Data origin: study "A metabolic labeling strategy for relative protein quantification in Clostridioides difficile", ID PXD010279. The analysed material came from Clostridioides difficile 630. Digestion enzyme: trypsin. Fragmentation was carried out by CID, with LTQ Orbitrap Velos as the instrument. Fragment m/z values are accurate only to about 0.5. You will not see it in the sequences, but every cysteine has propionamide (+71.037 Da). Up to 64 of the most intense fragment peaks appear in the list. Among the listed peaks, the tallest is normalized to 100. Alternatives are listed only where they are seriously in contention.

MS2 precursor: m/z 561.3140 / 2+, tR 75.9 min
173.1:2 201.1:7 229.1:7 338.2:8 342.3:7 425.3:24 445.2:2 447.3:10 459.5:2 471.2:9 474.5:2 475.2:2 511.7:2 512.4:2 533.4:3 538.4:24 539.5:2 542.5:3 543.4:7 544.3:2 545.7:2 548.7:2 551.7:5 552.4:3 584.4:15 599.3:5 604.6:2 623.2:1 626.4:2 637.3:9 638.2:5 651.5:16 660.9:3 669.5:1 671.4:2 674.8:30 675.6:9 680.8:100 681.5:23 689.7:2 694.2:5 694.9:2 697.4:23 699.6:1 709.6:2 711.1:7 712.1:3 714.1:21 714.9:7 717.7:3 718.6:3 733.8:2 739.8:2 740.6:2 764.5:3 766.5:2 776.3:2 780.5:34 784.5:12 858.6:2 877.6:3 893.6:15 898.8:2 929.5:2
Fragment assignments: 338.2 [y2 +YR]; 425.3 [y3 +S]; 538.4 [y4 +I]; 651.5 [y5 +L]; 780.5 [y6 +E]; 893.6 [y7 +I]; 447.3 [y7++]; 229.1 [b2 +DL]; 342.3 [b3 +I]; 471.2 [b4 +E]; 584.4 [b5 +L]; 697.4 [b6 +I]; 784.5 [b7 +S]; 201.1 [a2]; 552.4 [parent-H2O++]; 539.5 [y4 iso1]
Peptide candidates:
* DLIELISYR - 0.99
Mods: none; Formula: C51H84N12O16; Calculated mass: 1120.6128 Da; Matched intensity: 42%; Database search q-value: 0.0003; Protein: Aluminum resistance protein (CD630_19730, Q187T3); Residues: 258-266; Organism: Clostridioides difficile; Observed mass: 1120.613 Da; Stretches of unproven order: D1-L2, Y8-R9